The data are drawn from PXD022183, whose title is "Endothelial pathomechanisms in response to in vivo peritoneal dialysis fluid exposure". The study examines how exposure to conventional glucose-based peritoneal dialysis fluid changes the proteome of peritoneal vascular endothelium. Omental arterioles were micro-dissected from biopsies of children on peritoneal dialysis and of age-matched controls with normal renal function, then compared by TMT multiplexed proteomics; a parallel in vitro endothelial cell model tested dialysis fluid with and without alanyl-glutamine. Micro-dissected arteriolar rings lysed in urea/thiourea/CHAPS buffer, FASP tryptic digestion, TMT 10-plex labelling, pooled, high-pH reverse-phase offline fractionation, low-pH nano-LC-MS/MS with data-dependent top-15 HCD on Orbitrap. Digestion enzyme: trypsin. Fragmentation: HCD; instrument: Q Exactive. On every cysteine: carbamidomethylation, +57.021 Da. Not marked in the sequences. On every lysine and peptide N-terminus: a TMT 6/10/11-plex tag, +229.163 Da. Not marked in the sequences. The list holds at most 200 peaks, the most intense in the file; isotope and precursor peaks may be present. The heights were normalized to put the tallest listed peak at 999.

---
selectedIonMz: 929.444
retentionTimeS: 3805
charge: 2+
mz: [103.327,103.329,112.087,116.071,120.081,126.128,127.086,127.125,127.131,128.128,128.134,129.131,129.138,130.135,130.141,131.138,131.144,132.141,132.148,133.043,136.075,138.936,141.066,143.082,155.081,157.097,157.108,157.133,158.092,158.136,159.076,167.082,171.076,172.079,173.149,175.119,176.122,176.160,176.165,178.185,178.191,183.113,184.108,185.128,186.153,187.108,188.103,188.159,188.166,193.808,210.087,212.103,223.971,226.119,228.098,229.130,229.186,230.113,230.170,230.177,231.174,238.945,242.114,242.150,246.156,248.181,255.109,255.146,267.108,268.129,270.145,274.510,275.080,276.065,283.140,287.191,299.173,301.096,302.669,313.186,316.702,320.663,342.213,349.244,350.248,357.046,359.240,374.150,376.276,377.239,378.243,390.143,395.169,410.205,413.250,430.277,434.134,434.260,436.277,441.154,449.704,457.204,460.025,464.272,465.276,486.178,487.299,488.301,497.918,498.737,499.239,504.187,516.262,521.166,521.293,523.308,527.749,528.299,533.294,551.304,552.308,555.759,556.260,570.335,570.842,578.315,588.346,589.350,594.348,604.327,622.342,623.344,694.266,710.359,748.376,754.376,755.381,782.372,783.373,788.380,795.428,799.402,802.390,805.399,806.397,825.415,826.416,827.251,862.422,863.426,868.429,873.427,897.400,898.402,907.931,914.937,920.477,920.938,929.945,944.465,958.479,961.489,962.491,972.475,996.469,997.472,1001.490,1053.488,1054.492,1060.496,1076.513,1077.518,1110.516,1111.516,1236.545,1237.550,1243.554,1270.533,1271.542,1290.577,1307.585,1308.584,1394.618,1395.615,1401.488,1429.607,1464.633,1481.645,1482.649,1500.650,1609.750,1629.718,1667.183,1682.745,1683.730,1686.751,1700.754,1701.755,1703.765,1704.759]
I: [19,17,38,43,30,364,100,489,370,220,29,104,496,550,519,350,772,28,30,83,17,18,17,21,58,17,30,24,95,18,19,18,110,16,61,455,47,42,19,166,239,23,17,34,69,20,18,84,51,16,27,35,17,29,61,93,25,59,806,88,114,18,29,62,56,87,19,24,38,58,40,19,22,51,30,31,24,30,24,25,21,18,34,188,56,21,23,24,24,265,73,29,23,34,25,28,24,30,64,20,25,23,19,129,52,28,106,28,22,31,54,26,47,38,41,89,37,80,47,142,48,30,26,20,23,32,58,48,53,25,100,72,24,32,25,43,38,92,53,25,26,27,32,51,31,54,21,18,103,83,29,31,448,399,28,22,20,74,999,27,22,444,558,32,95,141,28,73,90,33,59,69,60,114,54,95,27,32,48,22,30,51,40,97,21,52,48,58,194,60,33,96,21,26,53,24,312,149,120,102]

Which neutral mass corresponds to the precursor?
Mass (neutral) 1856.873 Da, computed as (m/z − 1.00728) × 2.

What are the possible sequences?
FSSACDVGGCTGALAR (confidence 0.99)

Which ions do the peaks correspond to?
m/z 112.087: imm. R-NH3
m/z 120.081: imm. F
m/z 126.128: reporter ion
m/z 127.125: reporter ion
m/z 127.131: reporter ion
m/z 128.128: reporter ion
m/z 128.134: reporter ion
m/z 129.131: reporter ion
m/z 129.138: reporter ion
m/z 130.135: reporter ion
m/z 130.141: reporter ion
m/z 131.138: reporter ion
m/z 131.144: reporter ion
m/z 132.141: reporter ion isotope
m/z 132.148: reporter ion isotope
m/z 133.043: imm. C(cam)
m/z 157.108: y1-H2O+
m/z 158.092: y1-NH3+
m/z 175.119: y1+
m/z 176.122: y1+ isotope
m/z 212.103: TGA-H2O internal
m/z 229.130: y2-NH3+
m/z 230.113: TGA internal
m/z 230.170: whole tag
m/z 231.174: whole tag isotope
m/z 242.150: GAL internal
m/z 246.156: y2+
m/z 275.080: GGC internal
m/z 313.186: GALA internal
m/z 342.213: y3-NH3+
m/z 349.244: a1+
m/z 350.248: a1+ isotope
m/z 359.240: y3+
m/z 374.150: VGGC internal
m/z 377.239: b1+
m/z 378.243: b1+ isotope
m/z 390.143: CTGA internal
m/z 413.250: y4-NH3+
m/z 430.277: y4+
m/z 434.134: SACD internal
m/z 436.277: a2+
m/z 464.272: b2+
m/z 465.276: b2+ isotope
m/z 487.299: y5+
m/z 488.301: y5+ isotope
m/z 523.308: a3+
m/z 533.294: b3-H2O+
m/z 551.304: b3+
m/z 552.308: b3+ isotope
m/z 570.335: y6-H2O+
m/z 588.346: y6+
m/z 594.348: a4+
m/z 604.327: b4-H2O+
m/z 622.342: b4+
m/z 623.344: b4+ isotope
m/z 748.376: y7+
m/z 754.376: a5+
m/z 755.381: a5+ isotope
m/z 782.372: b5+
m/z 783.373: b5+ isotope
m/z 788.380: y8-NH3+
m/z 805.399: y8+
m/z 806.397: y8+ isotope
m/z 862.422: y9+
m/z 863.426: y9+ isotope
m/z 897.400: b6+
m/z 898.402: b6+ isotope
m/z 920.938: p-NH3++
m/z 944.465: y10-NH3+
m/z 961.489: y10+
m/z 996.469: b7+
m/z 1053.488: b8+
m/z 1054.492: b8+ isotope
m/z 1076.513: y11+
m/z 1077.518: y11+ isotope
m/z 1110.516: b9+
m/z 1236.545: y12+
m/z 1270.533: b10+
m/z 1271.542: b10+ isotope
m/z 1307.585: y13+
m/z 1394.618: y14+
m/z 1464.633: y15-NH3+
m/z 1481.645: y15+

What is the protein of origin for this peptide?
Probable bifunctional dTTP/UTP pyrophosphatase/methyltransferase protein (ASMTL, O95671), residues 452 to 467.